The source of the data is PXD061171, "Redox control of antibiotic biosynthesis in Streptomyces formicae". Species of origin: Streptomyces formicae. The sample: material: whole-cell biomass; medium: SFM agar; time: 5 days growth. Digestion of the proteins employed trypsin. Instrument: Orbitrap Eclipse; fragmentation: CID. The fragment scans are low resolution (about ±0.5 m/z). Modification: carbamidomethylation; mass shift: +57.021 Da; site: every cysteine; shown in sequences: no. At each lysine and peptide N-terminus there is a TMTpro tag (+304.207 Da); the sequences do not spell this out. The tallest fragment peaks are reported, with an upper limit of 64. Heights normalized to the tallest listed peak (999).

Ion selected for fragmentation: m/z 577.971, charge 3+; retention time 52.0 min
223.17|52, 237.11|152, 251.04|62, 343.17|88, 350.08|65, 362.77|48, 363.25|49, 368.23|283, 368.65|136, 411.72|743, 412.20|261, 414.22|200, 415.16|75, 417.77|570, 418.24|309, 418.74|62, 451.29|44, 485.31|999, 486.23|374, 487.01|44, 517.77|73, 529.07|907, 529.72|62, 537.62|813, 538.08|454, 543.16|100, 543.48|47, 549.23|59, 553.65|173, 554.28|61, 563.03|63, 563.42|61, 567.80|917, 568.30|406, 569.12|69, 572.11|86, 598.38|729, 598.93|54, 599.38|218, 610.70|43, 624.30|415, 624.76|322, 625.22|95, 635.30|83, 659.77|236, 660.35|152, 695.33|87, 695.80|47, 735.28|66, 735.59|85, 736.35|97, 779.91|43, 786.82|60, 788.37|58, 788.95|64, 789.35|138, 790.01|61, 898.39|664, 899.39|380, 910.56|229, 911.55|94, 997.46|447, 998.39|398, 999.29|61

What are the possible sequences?
#1 EEGYDVHIAAPAR - very high

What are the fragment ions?
343.17 y3+, 414.22 y4+, 485.31 y5+, 598.38 y6+, 368.23 y7++, 417.77 y8++, 563.42 b2+, 898.39 b5+, 997.46 b6+, 567.80 b7++, 624.30 b8++, 659.77 b9++, 695.33 b10++, 572.11 p-H2O+++, 415.16 y4+ 13C, 486.23 y5+ 13C, 899.39 b5+ 13C

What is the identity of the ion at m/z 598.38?
m/z 598.38 is identified as y6+, representing the last 6 residues (IAAPAR), charge 1+.

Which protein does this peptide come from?
ThiJ/PfpI family protein (KY5_3164, A0A291Q977), residues 27 to 39.